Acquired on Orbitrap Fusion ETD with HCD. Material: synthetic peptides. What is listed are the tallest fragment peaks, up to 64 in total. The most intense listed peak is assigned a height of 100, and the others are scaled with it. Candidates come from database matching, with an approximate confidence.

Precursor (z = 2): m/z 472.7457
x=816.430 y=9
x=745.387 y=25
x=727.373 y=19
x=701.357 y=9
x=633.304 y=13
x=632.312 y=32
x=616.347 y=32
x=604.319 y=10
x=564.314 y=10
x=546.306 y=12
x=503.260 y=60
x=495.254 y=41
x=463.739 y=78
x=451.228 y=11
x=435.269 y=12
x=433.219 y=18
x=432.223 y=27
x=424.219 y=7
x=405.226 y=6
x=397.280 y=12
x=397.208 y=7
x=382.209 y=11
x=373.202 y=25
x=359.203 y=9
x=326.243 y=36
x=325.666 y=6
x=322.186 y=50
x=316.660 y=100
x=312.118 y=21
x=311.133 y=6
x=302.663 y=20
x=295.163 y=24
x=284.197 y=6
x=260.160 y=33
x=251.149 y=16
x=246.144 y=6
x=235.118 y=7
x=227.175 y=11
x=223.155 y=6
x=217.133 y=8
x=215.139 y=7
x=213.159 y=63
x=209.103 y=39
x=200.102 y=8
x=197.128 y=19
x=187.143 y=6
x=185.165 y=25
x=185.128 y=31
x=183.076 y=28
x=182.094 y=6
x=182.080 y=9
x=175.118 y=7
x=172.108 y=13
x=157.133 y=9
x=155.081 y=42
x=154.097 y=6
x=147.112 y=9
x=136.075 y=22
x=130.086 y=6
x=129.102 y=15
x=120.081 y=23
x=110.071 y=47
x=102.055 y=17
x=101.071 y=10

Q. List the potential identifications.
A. QAEIAHLY
Probability: 99%

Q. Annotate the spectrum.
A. y1 = 182.080, y2 = 295.163, y3 = 432.223, y4 = 503.260, y5 = 616.347, y6 = 745.387, y6^2 = 373.202, y7 = 816.430, b2 = 200.102, b6^2 = 325.666, b7^2 = 382.209, y6-18 = 727.373, b2-18 = 182.094, b2-17 = 183.076, b3-18 = 311.133, b3-17 = 312.118, b4-18 = 424.219, b5-18 = 495.254, b6-18 = 632.312, b6-17 = 633.304, b6-18^2 = 316.660, a1 = 101.071, a2 = 172.108, prec-18^2 = 463.739, internal-IA-28 = 157.133, internal-IA = 185.128, internal-AH = 209.103, internal-HL-28 = 223.155, internal-HL = 251.149, internal-IAH = 322.186, internal-IAHL = 435.269, internal-EIAH = 451.228, imm E = 102.055, imm H = 110.071, imm Y = 136.075

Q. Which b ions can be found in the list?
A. b2, b6 and b7.

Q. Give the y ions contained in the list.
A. y1, y2, y3, y4, y5, y6 and y7.

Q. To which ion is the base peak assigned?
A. m/z 316.660, ion b6-18^2, the first 6 residues (QAEIAH), charge 2+ after loss of water.

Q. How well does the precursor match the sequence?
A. The m/z calculates to 472.7454, so the error is +0.5 ppm.